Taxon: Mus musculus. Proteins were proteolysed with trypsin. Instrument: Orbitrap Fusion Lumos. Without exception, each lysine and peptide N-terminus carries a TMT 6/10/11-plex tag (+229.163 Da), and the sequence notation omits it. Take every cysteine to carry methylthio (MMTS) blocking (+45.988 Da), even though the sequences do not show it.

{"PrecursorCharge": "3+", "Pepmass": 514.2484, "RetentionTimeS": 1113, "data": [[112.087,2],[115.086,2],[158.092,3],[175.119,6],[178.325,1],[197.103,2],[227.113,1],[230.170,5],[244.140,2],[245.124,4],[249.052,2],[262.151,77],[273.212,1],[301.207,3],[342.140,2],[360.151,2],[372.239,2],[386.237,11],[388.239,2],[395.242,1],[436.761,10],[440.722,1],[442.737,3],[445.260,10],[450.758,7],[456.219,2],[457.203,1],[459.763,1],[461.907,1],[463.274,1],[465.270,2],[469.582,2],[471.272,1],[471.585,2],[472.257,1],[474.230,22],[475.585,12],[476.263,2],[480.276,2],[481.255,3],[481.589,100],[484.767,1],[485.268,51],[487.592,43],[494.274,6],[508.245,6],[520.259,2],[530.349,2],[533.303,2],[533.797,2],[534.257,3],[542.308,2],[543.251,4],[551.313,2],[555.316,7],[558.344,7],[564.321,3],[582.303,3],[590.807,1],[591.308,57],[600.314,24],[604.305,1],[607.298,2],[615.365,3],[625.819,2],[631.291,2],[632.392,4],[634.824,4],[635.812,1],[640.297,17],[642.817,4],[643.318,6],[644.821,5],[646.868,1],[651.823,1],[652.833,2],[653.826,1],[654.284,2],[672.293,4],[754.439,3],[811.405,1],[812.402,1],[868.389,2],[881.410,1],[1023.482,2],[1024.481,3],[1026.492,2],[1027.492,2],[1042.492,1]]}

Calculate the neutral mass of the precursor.
1539.723 Da = 3 × (m/z − 1.00728).

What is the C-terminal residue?
R, that is, arginine.

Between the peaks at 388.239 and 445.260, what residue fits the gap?
Observed difference: 57.021. Matching residue: glycine (G). Residue mass: 57.021.

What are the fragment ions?
y(1) = 175.119, y(2) = 262.151, y(4) = 474.230, b(1) = 301.207, b(2) = 388.239, b(3) = 445.260, b(4) = 558.344, b(5) = 615.365, b(6)++ = 386.237, b(7)++ = 450.758, b(8)++ = 534.257, b(10)++ = 640.297, y(1)-NH3 = 158.092, y(2)-H2O = 244.140, y(2)-NH3 = 245.124, y(3)-NH3 = 360.151, y(4)-H2O = 456.219, y(4)-NH3 = 457.203, y(5)-H3PO4 = 543.251, y(6)-H3PO4 = 672.293, b(6)-NH3 = 754.439, b(8)-H3PO4++ = 485.268, b(9)-H3PO4++ = 533.797, b(10)-H3PO4++ = 591.308, b(10)-H2O++ = 631.291, b(11)-H3PO4++ = 634.824, a(1) = 273.212, a(4) = 530.349, precursor-H3PO4+++ = 481.589, precursor-H2O+++ = 508.245, R-NH3 immonium = 112.087, tag ion = 230.170

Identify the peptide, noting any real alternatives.
ASGLGRES(+79.97)PDSR (prob. 0.99)

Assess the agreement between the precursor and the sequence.
A theoretical m/z of 514.2488 puts the error at -0.8 ppm.